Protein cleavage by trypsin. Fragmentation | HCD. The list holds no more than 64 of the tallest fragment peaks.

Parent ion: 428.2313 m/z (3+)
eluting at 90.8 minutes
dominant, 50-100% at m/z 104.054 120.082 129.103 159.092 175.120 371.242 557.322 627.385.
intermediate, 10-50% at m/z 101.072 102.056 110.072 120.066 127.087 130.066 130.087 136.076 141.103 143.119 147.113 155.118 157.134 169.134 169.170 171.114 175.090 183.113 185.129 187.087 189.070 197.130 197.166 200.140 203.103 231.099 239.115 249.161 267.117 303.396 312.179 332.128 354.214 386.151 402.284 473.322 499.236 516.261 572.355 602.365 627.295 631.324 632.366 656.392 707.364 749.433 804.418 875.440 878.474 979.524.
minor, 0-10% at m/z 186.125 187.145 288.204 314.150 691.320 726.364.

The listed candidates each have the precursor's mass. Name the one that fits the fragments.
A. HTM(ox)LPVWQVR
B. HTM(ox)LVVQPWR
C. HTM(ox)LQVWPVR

Candidate C. Totals of matched b and y ions: 4 for A, 4 for B and 11 for C.

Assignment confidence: confident, 99%
Annotation: 175.120: y1, 371.242: y3, 186.125: y3++, 557.322: y4, 656.392: y5, 239.115: b2, 386.151: b3, 499.236: b4, 627.295: b5, 314.150: b5++, 726.364: b6, 354.214: y3-NH3, 101.072: immonium Q, 104.054: immonium M, 110.072: immonium H, 159.092: immonium W